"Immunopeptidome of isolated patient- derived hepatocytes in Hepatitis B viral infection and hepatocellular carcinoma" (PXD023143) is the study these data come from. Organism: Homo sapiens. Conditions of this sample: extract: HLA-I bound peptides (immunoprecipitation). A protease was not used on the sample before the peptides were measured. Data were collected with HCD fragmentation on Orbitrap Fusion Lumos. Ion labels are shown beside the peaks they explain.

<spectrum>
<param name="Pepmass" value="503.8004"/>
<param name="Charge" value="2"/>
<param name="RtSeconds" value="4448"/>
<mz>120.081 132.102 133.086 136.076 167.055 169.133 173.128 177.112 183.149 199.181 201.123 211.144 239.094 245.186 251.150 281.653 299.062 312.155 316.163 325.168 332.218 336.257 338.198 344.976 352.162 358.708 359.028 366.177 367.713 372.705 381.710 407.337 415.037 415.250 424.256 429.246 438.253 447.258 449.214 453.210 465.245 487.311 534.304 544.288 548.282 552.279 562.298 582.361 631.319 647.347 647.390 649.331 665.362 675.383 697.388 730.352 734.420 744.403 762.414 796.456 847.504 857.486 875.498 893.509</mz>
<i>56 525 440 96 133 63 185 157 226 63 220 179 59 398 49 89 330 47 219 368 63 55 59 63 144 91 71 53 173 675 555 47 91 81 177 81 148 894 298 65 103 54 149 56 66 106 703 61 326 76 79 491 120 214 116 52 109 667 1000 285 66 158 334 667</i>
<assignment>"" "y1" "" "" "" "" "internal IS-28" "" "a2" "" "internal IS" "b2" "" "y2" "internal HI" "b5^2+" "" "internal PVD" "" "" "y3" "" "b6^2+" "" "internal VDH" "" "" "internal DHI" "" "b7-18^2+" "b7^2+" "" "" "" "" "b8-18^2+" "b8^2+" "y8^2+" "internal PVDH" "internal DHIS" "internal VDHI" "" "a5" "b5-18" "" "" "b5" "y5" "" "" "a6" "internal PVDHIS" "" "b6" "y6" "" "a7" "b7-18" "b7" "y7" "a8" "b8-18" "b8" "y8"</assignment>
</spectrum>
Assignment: LPVDHISLI
Chance of being right: 0.99
Theoretical neutral mass: 1005.5859 Da | Precursor error: +0.4 ppm | Matched intensity: 74% | Bond coverage: 8 of 8 | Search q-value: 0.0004 | Protein: Neutral amino acid transporter B(0) (SLC1A5, Q15758) | Location: 448-456 | Species: Homo sapiens | Observed mass: 1005.586 Da | Order not shown by the fragments: none